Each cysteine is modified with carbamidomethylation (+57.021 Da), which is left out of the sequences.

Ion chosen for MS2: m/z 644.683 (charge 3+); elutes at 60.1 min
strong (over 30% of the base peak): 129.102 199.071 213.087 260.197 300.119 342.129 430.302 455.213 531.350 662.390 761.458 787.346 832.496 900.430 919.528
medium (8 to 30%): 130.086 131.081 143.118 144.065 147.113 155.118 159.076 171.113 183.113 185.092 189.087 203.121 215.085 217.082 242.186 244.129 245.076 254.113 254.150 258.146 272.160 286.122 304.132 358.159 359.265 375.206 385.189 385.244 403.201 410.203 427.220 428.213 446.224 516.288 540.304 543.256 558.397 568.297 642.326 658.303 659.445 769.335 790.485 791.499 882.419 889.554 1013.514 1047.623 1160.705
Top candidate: KDTTPDELLSAVMTAVLK
Posterior probability: 99%
Next best: nothing close
Modified residues: none | Formula: C84H146N20O29S | Monoisotopic mass: 1931.0285 Da | Backbone bonds with an ion: 14 of 17 | Species: Homo sapiens | Neutral mass: 1931.027 Da
Interpreted peaks: 129.10 [y1-H2O], 130.09 [y1-NH3], 131.08 [int. SA-CO], 143.12 [int. AV-CO], 147.11 [y1], 159.08 [int. SA], 171.11 [int. AV], 185.09 [int. PD-CO], 189.09 [int. DT-CO], 199.07 [int. DT-H2O], 213.09 [int. PD], 217.08 [int. DT], 242.19 [y2-H2O], 244.13 [b2], 245.08 [int. DE], 254.15 [int. LSA-H2O], 258.15 [int. SAV], 260.20 [y2], 272.16 [int. LSA], 286.12 [int. MTA-H2O], 304.13 [int. MTA], 342.13 [int. PDE], 358.16 [int. DEL], 359.27 [y3], 385.24 [int. LLSA], 403.20 [int. AVMT], 428.21 [b4-H2O], 430.30 [y4], 446.22 [b4], 455.21 [int. PDEL], 531.35 [y5], 568.30 [int. PDELL], 658.30 [b6], 662.39 [y6], 761.46 [y7], 769.34 [b7-H2O], 787.35 [b7], 832.50 [y8], 882.42 [b8-H2O], 900.43 [b8], 919.53 [y9], 1013.51 [b9]

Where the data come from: The sample analysed here came from Homo sapiens. MS/MS fragmentation: HCD.